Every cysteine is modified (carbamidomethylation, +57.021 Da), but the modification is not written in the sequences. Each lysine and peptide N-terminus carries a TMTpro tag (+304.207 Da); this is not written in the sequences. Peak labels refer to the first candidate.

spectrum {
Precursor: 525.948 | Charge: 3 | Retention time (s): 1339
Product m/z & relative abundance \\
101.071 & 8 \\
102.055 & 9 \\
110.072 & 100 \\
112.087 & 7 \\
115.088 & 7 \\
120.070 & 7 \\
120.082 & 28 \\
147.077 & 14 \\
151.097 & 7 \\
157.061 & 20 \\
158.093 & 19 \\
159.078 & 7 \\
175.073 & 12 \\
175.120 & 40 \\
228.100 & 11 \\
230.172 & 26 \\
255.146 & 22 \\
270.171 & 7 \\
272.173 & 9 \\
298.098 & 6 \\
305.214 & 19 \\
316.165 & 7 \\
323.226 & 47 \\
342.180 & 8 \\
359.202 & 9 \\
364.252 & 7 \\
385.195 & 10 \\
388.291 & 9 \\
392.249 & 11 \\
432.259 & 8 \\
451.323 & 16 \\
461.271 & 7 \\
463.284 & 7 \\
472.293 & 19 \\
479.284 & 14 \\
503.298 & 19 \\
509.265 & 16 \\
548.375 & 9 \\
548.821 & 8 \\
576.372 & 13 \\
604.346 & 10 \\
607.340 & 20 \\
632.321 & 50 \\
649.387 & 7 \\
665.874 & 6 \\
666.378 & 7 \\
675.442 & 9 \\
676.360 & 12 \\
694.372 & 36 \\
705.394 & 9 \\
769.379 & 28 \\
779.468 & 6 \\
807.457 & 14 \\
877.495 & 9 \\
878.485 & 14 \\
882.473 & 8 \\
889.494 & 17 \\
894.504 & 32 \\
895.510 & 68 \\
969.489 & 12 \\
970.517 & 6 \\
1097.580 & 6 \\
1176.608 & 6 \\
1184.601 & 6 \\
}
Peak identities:
y1 +R	175.120
y2 +P	272.173
y3 +S	359.202
y4 +L	472.293
y5 +C	632.321
y6 +H	769.379
y6(2+)	385.195
y7 +L	882.473
y8 +S	969.489
y10 +SQ	1184.601
b1 +S	392.249
b2 +S	479.284
b3 +Q	607.340
b4 +S	694.372
b5 +L	807.457
y1-NH3	158.093
y2-NH3	255.146
y3-NH3	342.180
b2-H2O	461.271
b4-H2O	676.360
a1	364.252
a4	666.378
internal-HC	298.098
imm(Q)	101.071
imm(H)	110.072
imm(R-NH3)	112.087
cleaved tag	305.214
Candidate: SSQSLHCLSPR, probability 99%
Modifications: only the fixed ones
Elemental formula: C59[13C]7H111N19[15N]2O21S
Calculated mass: 1574.8160 Da
Bond coverage: 10 of 10
Taxon: Mus musculus
Measured neutral mass: 1574.822 Da
Residues whose order the peaks leave open: none

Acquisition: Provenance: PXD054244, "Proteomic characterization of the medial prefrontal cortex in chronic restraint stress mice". Source species: Mus musculus. Digest: trypsin. For these measurements the instrument was Orbitrap Fusion Lumos.